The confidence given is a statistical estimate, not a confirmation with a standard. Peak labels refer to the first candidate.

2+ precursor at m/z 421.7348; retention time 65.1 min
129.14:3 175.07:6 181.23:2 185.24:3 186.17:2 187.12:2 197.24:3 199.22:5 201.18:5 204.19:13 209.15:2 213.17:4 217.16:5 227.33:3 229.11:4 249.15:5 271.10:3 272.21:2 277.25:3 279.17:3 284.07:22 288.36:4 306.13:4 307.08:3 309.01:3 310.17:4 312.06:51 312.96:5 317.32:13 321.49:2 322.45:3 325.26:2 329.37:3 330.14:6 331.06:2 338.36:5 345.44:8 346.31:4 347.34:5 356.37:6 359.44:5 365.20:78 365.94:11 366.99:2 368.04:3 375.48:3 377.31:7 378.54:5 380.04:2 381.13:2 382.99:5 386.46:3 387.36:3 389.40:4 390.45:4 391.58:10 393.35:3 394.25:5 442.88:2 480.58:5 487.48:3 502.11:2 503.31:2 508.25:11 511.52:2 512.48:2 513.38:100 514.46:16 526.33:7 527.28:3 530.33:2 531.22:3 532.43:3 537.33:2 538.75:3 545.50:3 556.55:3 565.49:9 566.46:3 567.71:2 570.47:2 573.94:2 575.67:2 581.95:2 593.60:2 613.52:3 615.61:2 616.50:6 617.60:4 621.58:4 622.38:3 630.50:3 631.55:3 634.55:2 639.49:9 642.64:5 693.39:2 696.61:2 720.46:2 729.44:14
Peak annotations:
y2+ +GK: 204.19
y3+ +L: 317.32
y5+ +PV: 513.38
y7+ +SE: 729.44
y7++: 365.20
b2+ +(+42.01)-AS: 201.18
b3+ +E: 330.14
b5+ +PV: 526.33
b6+ +L: 639.49
b3-H2O+: 312.06
b5-H2O+: 508.25
y5+ isotope: 514.46
b5+ isotope: 527.28
Top hit: (+42.01)-ASEPVLGK (tentative, 50%); or (+42.01)-ASEPVIGK (tentative, 50%)
Observed mass: 841.455 Da

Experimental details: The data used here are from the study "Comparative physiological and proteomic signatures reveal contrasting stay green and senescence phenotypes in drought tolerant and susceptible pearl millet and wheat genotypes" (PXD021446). The study covers Triticum aestivum and [Pennisetum] glaucum subsp. monodii. Comparative physiological and proteomic study of drought stress responses in drought-tolerant and susceptible genotypes of pearl millet (843-22B, ICTP8203) and wheat (White Fife, TRI 5630). Roots, leaves and seeds were collected from well-watered control and drought-stressed plants with four biological replicates per condition to define stay-green and senescence proteome signatures. Sample conditions: extract: total protein, SDS-PAGE pre-fractionated, in-gel tryptic digest. Enzymatic digestion was performed using trypsin. The measurements used LTQ Orbitrap Elite as the mass spectrometer and CID for fragmentation. Fragment m/z values are accurate only to about 0.5.